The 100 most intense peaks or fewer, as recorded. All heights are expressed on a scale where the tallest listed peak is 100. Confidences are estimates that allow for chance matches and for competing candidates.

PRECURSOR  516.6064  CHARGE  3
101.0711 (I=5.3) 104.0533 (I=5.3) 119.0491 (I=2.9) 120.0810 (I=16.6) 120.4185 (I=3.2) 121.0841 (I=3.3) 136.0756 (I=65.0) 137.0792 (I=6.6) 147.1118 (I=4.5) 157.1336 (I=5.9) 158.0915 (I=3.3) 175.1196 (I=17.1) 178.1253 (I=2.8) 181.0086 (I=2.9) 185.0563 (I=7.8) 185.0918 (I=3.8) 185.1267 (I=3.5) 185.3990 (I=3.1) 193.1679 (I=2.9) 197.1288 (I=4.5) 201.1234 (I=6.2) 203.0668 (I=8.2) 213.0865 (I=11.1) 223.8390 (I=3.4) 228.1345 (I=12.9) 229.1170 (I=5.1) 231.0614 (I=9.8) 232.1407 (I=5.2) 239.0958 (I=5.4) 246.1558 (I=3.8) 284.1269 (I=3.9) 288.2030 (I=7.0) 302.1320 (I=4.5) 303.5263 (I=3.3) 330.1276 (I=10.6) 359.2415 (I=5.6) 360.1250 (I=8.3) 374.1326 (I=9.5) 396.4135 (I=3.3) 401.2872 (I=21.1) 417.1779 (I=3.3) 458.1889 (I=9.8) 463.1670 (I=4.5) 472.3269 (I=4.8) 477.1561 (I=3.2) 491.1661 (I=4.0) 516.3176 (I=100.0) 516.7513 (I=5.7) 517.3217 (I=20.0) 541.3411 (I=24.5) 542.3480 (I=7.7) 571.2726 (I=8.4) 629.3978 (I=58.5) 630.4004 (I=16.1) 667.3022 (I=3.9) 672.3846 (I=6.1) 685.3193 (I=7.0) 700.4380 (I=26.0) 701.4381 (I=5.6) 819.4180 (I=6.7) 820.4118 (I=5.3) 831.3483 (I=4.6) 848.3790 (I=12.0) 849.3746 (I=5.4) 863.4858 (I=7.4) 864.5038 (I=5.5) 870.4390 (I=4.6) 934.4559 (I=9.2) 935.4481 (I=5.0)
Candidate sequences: {"DDVQLNYALDLLR": "almost certain"}
Chemical formula: C68H110N18O23; Calculated mass: 1546.7991 Da; Precursor error: -1.1 ppm; Intensity explained: 50%; Backbone bonds with an ion: 10 of 12; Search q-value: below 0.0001
Annotated peaks: 101.07 (Imm-Q) | 136.08 (Imm-Y) | 137.08 (Imm-Y+i) | 157.13 (int. AL-CO) | 158.09 (y1-NH3) | 175.12 (y1) | 185.13 (int. AL) | 201.12 (int. LD-CO) | 203.07 (a2) | 228.13 (int. VQ) | 229.12 (int. LD) | 231.06 (b2) | 288.20 (y2) | 302.13 (a3) | 330.13 (b3) | 401.29 (y3) | 458.19 (b4) | 571.27 (b5) | 629.40 (y5) | 630.40 (y5+i) | 667.30 (b6-H2O) | 685.32 (b6) | 700.44 (y6) | 701.44 (y6+i) | 831.35 (b7-NH3) | 848.38 (b7) | 849.37 (b7+i)

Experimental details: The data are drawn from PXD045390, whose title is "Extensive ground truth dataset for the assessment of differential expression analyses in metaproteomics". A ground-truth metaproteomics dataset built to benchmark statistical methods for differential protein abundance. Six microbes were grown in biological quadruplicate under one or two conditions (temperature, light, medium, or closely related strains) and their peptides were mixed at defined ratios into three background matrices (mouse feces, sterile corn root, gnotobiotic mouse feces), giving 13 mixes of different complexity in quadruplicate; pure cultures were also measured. Protease used: trypsin. Spectra from Orbitrap Exploris 480, fragmentation method HCD.